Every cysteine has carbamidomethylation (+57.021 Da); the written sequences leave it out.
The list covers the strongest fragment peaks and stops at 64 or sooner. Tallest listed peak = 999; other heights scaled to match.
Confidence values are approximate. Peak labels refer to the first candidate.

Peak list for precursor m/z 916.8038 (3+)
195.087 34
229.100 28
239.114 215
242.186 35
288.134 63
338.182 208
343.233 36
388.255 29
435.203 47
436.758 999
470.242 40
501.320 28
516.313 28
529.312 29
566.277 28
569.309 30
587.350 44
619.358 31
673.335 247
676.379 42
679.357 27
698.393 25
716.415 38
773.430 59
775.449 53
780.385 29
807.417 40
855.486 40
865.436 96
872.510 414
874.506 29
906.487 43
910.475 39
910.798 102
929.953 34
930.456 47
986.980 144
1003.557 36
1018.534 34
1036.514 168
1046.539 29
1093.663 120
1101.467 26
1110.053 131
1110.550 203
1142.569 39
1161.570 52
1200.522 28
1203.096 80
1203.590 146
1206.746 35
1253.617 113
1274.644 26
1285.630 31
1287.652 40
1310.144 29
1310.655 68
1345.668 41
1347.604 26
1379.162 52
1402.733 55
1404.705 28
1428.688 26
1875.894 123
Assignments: 619.358 -> y5+ | 872.510 -> y7+ | 436.758 -> y7++ | 1345.668 -> y11+ | 673.335 -> y11++ | 780.385 -> y13++ | 865.436 -> y15++ | 929.953 -> y16++ | 1036.514 -> y18++ | 1110.053 -> y19++ | 1203.096 -> y20++ | 1253.617 -> y21++ | 1310.144 -> y22++ | 242.186 -> b2+ | 343.233 -> b3+ | 529.312 -> b4+ | 676.379 -> b5+ | 775.449 -> b6+ | 1018.534 -> b8+ | 1402.733 -> b12+ | 1875.894 -> b16+ | 986.980 -> b17++ | 855.486 -> y7-NH3+ | 501.320 -> a4+ | 910.475 -> p-H2O+++ | 910.798 -> p-NH3+++ | 288.134 -> internal TW | 435.203 -> internal TWF | 698.393 -> internal PRFPTV | 930.456 -> y16++ 13C | 1110.550 -> y19++ 13C | 1203.590 -> y20++ 13C | 1310.655 -> y22++ 13C
Peptide call: KLTWFVNEGLVDGWDDPRFPTVR via the M+1 peak (0.90)
Mods: none
Calculated monoisotopic mass: 2746.3867 Da
Share of listed intensity explained: 71%
Bond coverage: 13 of 22
Protein: Bifunctional glutamate/proline--tRNA ligase (EPRS1, P07814)
Residues: 437-459
Protein's organism: Homo sapiens
Neutral mass: 2747.390 Da (M+1 peak)
Residues the ladder does not order: G9-L10, V11-D12, G13-D16, F19-R23

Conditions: The biological material was derived from Homo sapiens. Sample details: run type: fraction series; strain: Hep3B; material: cells; health: hepatocellular carcinoma; method: Q Exactive, data-dependent LC-MS/MS; fraction: fraction 16. Ion dissociation was performed by HCD.